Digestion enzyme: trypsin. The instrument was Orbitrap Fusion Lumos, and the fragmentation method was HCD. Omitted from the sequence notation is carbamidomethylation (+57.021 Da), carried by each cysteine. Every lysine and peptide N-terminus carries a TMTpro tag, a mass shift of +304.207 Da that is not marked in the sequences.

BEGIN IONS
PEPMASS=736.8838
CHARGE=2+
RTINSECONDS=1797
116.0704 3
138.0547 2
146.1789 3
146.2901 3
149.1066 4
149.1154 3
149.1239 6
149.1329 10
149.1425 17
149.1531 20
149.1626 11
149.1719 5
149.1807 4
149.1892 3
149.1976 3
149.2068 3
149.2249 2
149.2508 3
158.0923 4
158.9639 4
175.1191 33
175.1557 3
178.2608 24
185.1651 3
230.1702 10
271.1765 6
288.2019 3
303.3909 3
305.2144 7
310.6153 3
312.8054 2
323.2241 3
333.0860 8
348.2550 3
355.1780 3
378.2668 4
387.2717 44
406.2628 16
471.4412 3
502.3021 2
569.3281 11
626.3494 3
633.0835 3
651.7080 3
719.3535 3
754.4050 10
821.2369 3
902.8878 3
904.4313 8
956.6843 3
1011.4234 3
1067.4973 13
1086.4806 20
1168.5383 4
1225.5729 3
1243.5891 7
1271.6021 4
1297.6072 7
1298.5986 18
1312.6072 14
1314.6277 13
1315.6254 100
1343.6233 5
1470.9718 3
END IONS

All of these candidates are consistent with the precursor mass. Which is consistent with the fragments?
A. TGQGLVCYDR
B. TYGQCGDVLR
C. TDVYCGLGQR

Candidate B.

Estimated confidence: high, 90%
Fragment ions: 158.0923 y(1)-NH3+, 175.1191 y(1)+, 271.1765 y(2)-NH3+, 288.2019 y(2)+, 305.2144 intact tag, 333.0860 internal CGD, 378.2668 a(1)+, 387.2717 y(3)+, 406.2628 b(1)+, 502.3021 y(4)+, 569.3281 b(2)+, 626.3494 b(3)+, 719.3535 y(6)+, 754.4050 b(4)+, 904.4313 y(8)+, 1067.4973 y(9)+, 1086.4806 b(7)+, 1168.5383 b(8)-NH3+